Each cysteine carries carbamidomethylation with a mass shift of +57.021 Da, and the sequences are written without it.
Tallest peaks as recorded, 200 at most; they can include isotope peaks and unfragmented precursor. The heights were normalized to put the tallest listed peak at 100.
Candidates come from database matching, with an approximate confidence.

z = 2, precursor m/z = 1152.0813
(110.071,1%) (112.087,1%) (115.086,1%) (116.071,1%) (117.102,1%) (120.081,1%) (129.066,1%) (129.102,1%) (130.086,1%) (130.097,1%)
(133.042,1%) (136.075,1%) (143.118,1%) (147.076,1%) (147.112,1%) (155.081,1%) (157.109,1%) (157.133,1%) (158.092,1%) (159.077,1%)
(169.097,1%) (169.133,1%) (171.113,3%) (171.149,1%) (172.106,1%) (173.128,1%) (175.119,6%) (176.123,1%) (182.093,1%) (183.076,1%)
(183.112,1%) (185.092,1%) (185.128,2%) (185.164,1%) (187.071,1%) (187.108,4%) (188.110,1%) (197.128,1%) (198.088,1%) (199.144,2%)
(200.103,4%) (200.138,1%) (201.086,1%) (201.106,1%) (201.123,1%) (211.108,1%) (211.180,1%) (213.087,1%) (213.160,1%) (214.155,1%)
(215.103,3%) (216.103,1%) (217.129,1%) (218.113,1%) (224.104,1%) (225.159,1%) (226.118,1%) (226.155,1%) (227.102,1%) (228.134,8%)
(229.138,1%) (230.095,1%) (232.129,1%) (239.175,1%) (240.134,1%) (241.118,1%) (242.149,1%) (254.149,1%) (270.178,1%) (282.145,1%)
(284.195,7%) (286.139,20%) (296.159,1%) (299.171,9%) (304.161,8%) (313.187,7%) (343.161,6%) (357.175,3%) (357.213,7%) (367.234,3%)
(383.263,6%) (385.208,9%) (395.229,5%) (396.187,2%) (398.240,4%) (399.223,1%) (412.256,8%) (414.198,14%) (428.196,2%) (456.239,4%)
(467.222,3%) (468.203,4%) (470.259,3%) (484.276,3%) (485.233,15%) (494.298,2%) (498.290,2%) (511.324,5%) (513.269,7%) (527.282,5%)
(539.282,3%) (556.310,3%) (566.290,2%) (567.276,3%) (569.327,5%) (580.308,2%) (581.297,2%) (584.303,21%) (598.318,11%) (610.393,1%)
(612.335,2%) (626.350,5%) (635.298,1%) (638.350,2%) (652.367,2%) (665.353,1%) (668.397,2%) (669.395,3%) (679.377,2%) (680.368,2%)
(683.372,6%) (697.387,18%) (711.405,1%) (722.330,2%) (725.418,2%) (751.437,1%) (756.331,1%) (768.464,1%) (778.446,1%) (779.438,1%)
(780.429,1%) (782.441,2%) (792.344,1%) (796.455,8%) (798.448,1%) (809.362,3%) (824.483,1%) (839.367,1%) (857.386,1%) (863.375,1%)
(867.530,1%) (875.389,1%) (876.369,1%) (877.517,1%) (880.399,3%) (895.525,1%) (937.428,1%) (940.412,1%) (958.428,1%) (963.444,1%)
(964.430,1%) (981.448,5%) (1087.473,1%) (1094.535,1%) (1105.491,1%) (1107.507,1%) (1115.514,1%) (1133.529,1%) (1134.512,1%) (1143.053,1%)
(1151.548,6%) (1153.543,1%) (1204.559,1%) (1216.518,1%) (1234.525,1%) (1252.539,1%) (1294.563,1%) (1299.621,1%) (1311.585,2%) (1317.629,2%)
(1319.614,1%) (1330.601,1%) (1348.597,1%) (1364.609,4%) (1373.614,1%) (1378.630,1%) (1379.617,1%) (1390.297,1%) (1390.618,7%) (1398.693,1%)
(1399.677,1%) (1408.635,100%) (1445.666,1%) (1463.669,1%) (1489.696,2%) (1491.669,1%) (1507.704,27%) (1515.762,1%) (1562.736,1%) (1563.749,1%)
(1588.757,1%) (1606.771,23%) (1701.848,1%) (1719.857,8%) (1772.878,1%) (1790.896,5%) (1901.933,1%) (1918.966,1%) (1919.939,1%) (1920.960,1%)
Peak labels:
175.119  y(1)
304.161  y(2)
635.298  y(5)
722.330  y(6)
809.362  y(7)
880.399  y(8)
981.448  y(9)
1094.535  y(10)
1311.585  y(12)
1408.635  y(13)
1507.704  y(14)
1606.771  y(15)
1719.857  y(16)
1790.896  y(17)
1918.966  y(18)
171.113  b(2)
286.139  b(3)
385.208  b(4)
513.269  b(5)
584.303  b(6)
697.387  b(7)
796.455  b(8)
895.525  b(9)
157.109  y(1)-H2O
158.092  y(1)-NH3
792.344  y(7)-NH3
863.375  y(8)-NH3
963.444  y(9)-H2O
1294.563  y(12)-NH3
1390.618  y(13)-H2O
1489.696  y(14)-H2O
1588.757  y(15)-H2O
1701.848  y(16)-H2O
1772.878  y(17)-H2O
1901.933  y(18)-NH3
566.290  b(6)-H2O
567.276  b(6)-NH3
679.377  b(7)-H2O
778.446  b(8)-H2O
877.517  b(9)-H2O
143.118  a(2)
357.213  a(4)
556.310  a(6)
669.395  a(7)
768.464  a(8)
867.530  a(9)
157.133  int AI-CO
159.077  int AS
169.133  int VP-CO
171.149  int VV-CO
172.106  int QA-CO
185.128  int AI
185.164  int IV-CO
187.071  int AD
187.108  int DV-CO
197.128  int VP
199.144  int VV
200.103  int QA
200.138  int VQ-CO
213.160  int IV
215.103  int DV
228.134  int VQ
284.195  int AIV
299.171  int VQA
313.187  int QAI
343.161  int DVQ
383.263  int AIVV
412.256  int VQAI
414.198  int ADVQ
428.196  int PCGI
112.087  R-NH3 immonium
133.042  C(cam) immonium
176.123  y(1) isotope
188.110  int DV-CO isotope
201.106  int QA isotope
216.103  int DV isotope
229.138  int VQ isotope
Putative peptide: VADVQAIVVPCGITASSTTEER (very strong)
Elemental formula: C96H163N27O36S
Intensity explained: 72%
Bond coverage: 17 of 21
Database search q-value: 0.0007

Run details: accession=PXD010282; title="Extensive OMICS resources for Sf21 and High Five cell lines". The study covers Spodoptera frugiperda and Trichoplusia ni. Sample conditions: strain: Sf21; material: cells; extract: tryptic peptides, high pH reversed-phase prefractionated; method: MaxQuant Andromeda peak list, HCD FTMS. Enzymatic digestion was performed using trypsin. These are deconvoluted peaks, so an ion of higher charge, the precursor included, can appear at its 1+ m/z.